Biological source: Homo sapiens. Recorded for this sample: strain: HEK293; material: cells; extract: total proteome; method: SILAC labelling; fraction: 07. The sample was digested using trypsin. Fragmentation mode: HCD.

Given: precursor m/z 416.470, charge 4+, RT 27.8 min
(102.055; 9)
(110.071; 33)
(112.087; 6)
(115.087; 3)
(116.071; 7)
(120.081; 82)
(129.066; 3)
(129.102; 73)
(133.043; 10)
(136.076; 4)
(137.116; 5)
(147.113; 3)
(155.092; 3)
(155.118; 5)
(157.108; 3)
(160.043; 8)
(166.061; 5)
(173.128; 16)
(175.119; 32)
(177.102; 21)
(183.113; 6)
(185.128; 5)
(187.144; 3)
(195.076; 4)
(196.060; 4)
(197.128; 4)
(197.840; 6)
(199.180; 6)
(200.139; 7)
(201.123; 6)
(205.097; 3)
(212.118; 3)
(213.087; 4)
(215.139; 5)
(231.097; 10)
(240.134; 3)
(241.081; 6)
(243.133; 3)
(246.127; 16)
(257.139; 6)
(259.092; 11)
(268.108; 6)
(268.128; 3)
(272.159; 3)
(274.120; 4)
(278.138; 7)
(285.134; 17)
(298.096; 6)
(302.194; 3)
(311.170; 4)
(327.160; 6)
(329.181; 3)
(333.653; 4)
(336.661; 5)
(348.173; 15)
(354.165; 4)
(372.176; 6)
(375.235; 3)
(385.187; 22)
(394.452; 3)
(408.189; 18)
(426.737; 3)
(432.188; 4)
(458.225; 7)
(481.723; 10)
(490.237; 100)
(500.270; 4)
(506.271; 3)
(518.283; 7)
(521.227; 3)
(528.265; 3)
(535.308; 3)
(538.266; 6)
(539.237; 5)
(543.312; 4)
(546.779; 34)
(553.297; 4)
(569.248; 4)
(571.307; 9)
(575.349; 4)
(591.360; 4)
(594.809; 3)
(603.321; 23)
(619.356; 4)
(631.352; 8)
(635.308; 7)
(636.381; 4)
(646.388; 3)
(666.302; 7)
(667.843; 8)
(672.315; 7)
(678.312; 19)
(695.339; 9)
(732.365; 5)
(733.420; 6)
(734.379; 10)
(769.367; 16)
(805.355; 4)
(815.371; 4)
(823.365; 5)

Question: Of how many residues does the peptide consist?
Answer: 13 amino acid residues.

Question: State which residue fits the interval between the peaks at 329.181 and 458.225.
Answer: The residue matching the gap of 129.044 is glutamate (E), residue mass 129.043.

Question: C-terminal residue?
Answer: Arginine, written R.

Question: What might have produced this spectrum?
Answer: AKEELIFHC[+57.0215]GFRR
Match probability: 0.99

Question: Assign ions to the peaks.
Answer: imm. E 102.055; imm. H 110.071; imm. R-NH3 112.087; imm. F 120.081; imm. C(cam) 133.043; y1-H2O+ 157.108; y1+ 175.119; int(GF-CO) 177.102; b2-NH3+ 183.113; b2+ 200.139; int(GF) 205.097; int(EL-CO) 215.139; int(EE-CO) 231.097; int(EE-H2O) 241.081; int(EL) 243.133; int(FH-CO) 257.139; int(EE) 259.092; y6+++ 278.138; int(FH) 285.134; int(HC[+57.0215]) 298.096; b3-H2O+ 311.170; y7+++ 327.160; b3+ 329.181; y5++ 348.173; int(EEL-H2O) 354.165; int(EEL) 372.176; y6-NH3++ 408.189; b4+ 458.225; y7-NH3++ 481.723; y7++ 490.237; int(KEEL) 500.270; y4-NH3+ 518.283; int(C[+57.0215]GFR) 521.227; y4+ 535.308; y8-NH3++ 538.266; a5+ 543.312; y8++ 546.779; b5-H2O+ 553.297; b5+ 571.307; y9-NH3++ 594.809; y9++ 603.321; y10++ 667.843; y5-NH3+ 678.312; y5+ 695.339; y11++ 732.365; y6-NH3+ 815.371

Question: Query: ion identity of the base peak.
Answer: mz=490.237; ion=y7++; description=the last 7 residues (FHCGFRR), charge 2+

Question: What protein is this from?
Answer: Pre-rRNA-processing protein TSR1 homolog (TSR1, Q2NL82), residues 610 to 622.